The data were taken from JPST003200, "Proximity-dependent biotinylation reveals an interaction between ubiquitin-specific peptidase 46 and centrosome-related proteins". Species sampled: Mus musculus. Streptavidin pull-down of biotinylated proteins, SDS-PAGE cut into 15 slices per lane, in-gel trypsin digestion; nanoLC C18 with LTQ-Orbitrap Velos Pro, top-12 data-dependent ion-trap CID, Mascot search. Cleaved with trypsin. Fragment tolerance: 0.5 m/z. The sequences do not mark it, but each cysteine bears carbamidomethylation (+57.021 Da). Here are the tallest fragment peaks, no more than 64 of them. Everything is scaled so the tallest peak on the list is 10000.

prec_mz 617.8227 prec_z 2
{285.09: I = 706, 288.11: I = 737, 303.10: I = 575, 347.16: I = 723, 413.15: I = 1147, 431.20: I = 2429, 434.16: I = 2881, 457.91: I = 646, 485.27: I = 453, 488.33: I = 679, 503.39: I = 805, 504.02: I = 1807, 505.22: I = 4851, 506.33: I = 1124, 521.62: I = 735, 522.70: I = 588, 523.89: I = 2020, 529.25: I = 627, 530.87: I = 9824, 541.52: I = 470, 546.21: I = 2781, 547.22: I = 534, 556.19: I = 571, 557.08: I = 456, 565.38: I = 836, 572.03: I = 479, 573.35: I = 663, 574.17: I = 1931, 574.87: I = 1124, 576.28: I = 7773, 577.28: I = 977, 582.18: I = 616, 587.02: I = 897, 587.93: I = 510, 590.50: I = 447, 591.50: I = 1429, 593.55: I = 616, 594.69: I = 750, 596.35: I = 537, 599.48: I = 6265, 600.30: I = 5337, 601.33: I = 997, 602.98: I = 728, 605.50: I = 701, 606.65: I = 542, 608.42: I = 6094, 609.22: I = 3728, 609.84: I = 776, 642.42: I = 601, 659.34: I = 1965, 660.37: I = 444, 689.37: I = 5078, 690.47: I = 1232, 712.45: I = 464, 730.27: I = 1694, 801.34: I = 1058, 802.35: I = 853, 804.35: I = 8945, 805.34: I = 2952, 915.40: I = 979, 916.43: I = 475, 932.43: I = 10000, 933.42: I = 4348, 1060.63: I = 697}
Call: SSKQDLAASTAR
Confidence in the match: 99%
Not ruled out: nothing close
Calculated monoisotopic mass: 1233.6313 Da
Error: -0.4 ppm
Share of listed intensity explained: 69%
Bond coverage: 8 of 11
Species: Mus musculus
Peak assignments: 347.16 (y3); 434.16 (y4); 505.22 (y5); 576.28 (y6); 689.37 (y7); 804.35 (y8); 932.43 (y9); 574.17 (y11^2+); 303.10 (b3); 431.20 (b4); 546.21 (b5); 659.34 (b6); 730.27 (b7); 801.34 (b8); 915.40 (y9-NH3); 565.38 (y11-H2O^2+); 285.09 (b3-H2O); 413.15 (b4-H2O); 529.25 (b5-NH3); 712.45 (b7-H2O); 530.87 (y10^2+ or b11^2+); 608.42 (precursor-H2O^2+); 506.33 (y5 isotope); 547.22 (b5 isotope); 577.28 (y6 isotope); 660.37 (b6 isotope); 690.47 (y7 isotope); 805.34 (y8 isotope); 916.43 (y9-NH3 isotope); 933.42 (y9 isotope)